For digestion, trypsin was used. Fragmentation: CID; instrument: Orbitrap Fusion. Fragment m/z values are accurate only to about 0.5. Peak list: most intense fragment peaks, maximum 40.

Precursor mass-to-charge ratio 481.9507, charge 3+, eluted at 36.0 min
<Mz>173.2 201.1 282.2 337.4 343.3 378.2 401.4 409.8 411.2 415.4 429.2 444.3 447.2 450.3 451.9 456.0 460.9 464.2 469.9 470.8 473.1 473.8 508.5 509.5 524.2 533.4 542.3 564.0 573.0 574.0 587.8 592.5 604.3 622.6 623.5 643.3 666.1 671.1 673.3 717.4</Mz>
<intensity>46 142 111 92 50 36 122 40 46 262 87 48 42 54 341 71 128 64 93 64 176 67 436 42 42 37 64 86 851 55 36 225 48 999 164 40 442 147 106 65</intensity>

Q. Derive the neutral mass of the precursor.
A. 1442.830 Da, found by subtracting 1.00728 from the m/z and multiplying the difference by 3.

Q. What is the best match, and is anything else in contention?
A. LSVELTKPTQTAR (confidence 0.99)

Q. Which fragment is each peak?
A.
* 673.3 = y6
* 337.4 = y6(2+)
* 401.4 = y7(2+)
* 451.9 = y8(2+)
* 508.5 = y9(2+)
* 573.0 = y10(2+)
* 622.6 = y11(2+)
* 415.4 = y11(3+)
* 666.1 = y12(2+)
* 201.1 = b2
* 429.2 = b4
* 542.3 = b5
* 643.3 = b6
* 564.0 = y10-H2O(2+)
* 282.2 = b3-H2O
* 411.2 = b4-H2O
* 524.2 = b5-H2O
* 173.2 = a2

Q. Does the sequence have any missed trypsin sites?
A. No, none.